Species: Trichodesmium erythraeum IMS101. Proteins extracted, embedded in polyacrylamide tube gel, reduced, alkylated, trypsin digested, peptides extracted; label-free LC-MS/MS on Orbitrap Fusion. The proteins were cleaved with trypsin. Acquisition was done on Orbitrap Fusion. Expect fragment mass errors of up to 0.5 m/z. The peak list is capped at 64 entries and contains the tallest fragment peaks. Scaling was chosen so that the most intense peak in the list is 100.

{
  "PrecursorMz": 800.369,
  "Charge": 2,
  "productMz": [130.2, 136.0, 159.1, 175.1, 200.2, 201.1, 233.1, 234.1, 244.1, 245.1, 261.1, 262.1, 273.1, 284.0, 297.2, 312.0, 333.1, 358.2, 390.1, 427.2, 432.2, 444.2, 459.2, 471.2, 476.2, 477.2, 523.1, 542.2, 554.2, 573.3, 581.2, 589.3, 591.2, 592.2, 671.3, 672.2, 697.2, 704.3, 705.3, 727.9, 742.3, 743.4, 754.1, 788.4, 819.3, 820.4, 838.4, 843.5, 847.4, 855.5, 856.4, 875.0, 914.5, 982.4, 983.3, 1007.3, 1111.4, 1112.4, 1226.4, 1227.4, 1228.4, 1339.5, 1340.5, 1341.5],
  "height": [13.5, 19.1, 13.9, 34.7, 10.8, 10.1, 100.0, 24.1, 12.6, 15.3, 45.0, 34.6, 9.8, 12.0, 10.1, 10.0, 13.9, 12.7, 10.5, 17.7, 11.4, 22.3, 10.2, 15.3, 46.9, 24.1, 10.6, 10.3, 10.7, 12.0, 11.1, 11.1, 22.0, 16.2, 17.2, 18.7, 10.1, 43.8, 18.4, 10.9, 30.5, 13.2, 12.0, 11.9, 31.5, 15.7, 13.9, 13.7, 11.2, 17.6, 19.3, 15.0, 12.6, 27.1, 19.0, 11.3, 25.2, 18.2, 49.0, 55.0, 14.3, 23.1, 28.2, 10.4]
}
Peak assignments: 136.0 [imm Y]; 159.1 [imm W]; 175.1 [y1]; 233.1 [a2]; 261.1 [b2]; 273.1 [y2-NH3]; 459.2 [y3-NH3]; 471.2 [b4-H2O]; 476.2 [y3]; 591.2 [y4]; 704.3 [y5]; 705.3 [y5 13C]; 819.3 [y6]; 820.4 [y6 13C]; 982.4 [y7]; 983.3 [y7 13C]; 1111.4 [y8]; 1112.4 [y8 13C]; 1226.4 [y9]; 1339.5 [y10]
Match: LFIDEYDIDWDR
Reliability: 99%
Modified residues: none
Theoretical neutral mass: 1598.7253 Da
Share of listed intensity explained: 46%
Bond coverage: 9 of 11
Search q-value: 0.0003
From protein: Alpha-1,4 glucan phosphorylase (Tery_3694, Q10YB9)
Observed mass: 1598.723 Da